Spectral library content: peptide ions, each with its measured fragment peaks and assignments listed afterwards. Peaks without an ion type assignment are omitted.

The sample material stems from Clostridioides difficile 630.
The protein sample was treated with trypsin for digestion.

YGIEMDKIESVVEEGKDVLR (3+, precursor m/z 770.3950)
687.4148 = 5 (y6+)
709.2859 = 2 (b6+)
798.4469 = 2 (y7-H2O+)
816.4587 = 3 (y7+)
927.4921 = 4 (y8-H2O+)
945.5018 = 7 (y8+)
1044.5685 = 6 (y9+)
1079.5051 = 2 (b9+)
1166.5459 = 1 (b10+)
1230.6720 = 2 (y11+)
1265.6075 = 3 (b11+)
1364.6786 = 2 (b12+)
1472.7968 = 2 (y13+)
1600.8936 = 8 (y14+)
1715.9175 = 4 (y15+)
1846.9585 = 7 (y16+)
1922.9045 = 5 (b17+)
1957.9882 = 4 (y17-H2O+)
1976.0007 = 7 (y17+)
2089.0872 = 2 (y18+)
2146.1067 = 2 (y19+)
2309.1670 = 100 (precursor+)
Chance of being right: 0.99

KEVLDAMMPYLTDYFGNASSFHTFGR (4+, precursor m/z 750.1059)
374.2075 = 1 (internal-PYL)
379.2084 = 2 (y3+)
480.2559 = 5 (y4+)
590.2813 = 1 (internal-PYLTD)
590.7791 = 2 (y11++)
599.3043 = 3 (y5-H2O+)
617.3145 = 15 (y5+)
764.3832 = 11 (y6+)
787.4012 = 20 (b7+)
851.4151 = 38 (y7+)
900.4329 = 8 (b8-H2O+)
918.4417 = 33 (b8+)
920.4307 = 9 (y8-H2O+)
938.4479 = 67 (y8+)
1009.4840 = 31 (y9+)
1163.5284 = 18 (y11-NH3+)
1178.5555 = 17 (b10+)
1180.5483 = 100 (y11+)
1327.6213 = 57 (y12+)
1490.6794 = 46 (y13+)
1605.7174 = 6 (y14+)
1706.7456 = 6 (y15+)
Chance of being right: 0.99

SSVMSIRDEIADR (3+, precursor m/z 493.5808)
474.2667 = 4 (y4+)
537.7800 = 31 (y9++)
585.2991 = 4 (y5-H2O+)
594.2960 = 4 (y10-H2O++)
700.3255 = 3 (y6-H2O+)
718.3363 = 11 (y6+)
1005.4661 = 10 (b9+)
1205.5940 = 96 (y10+)
1286.6519 = 5 (y11-H2O+)
1304.6615 = 100 (y11+)
1373.6863 = 2 (y12-H2O+)
1391.6929 = 9 (y12+)
Chance of being right: 0.99